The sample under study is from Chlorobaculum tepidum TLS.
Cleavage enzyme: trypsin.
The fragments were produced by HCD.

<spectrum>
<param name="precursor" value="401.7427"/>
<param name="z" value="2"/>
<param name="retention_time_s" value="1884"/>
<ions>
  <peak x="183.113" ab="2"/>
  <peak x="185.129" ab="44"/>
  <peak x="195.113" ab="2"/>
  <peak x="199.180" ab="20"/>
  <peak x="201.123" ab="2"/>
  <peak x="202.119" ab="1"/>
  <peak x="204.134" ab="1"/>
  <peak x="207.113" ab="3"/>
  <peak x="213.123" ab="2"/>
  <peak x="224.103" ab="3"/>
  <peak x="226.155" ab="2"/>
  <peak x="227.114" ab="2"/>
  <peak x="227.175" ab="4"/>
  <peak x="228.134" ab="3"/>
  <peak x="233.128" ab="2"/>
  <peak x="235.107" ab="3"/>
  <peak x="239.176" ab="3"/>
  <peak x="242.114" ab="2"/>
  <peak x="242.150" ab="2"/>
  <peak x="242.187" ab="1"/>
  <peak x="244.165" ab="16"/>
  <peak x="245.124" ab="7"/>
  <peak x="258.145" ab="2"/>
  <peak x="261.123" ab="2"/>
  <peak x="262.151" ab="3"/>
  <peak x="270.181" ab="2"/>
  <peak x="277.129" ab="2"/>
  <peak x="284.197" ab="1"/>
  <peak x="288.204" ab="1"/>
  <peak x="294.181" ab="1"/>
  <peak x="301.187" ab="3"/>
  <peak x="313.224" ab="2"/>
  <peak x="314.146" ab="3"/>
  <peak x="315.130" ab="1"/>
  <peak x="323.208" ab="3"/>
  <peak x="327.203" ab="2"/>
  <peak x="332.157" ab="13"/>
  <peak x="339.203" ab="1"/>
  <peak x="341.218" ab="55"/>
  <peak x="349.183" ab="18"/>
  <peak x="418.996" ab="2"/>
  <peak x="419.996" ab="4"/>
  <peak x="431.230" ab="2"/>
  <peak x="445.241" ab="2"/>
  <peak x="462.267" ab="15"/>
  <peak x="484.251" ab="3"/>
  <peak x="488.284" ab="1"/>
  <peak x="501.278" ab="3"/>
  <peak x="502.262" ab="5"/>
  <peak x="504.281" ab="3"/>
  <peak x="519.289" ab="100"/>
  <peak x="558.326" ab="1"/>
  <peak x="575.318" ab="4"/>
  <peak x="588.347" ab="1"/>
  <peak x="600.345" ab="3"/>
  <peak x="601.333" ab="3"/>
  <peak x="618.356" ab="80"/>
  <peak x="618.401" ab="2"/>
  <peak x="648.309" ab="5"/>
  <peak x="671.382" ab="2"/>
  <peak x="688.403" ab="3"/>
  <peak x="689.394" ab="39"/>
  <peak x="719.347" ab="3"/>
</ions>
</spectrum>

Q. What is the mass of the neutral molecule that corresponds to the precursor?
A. Multiplying (m/z − 1.00728) by 2 gives a neutral mass of 801.471 Da.

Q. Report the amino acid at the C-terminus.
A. It is arginine (R).

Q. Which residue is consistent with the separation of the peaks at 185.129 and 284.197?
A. The spacing comes out at 99.068. That corresponds to valine (V), residue mass 99.068.

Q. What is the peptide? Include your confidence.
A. LAVGISSR (prob. 99%)

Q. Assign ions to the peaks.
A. y5+ 519.289, y6+ 618.356, b4+ 341.218, b2+ 185.129, y7+ 689.394, y3+ 349.183, y4+ 462.267, y3-NH3+ 332.157, y2-NH3+ 245.124, y5-NH3+ 502.262, y2+ 262.151, y6-H2O+ 600.345, y5-H2O+ 501.278, y6-NH3+ 601.333, b4-H2O+ 323.208, int(AVG) 228.134, int(VGI) 270.181, y4-NH3+ 445.241, a4+ 313.224, y7-H2O+ 671.382, int(IS) 201.123, int(GIS) 258.145, int(IS-H2O) 183.113, b3+ 284.197
Apparently also in the isolation window: IIAYPPK, 2+, precursor 401.25. Ions: b2+ 227.175, y2+ 244.165, y4+ 504.281, b5+ 558.326, y5+ 575.318, y6+ 688.403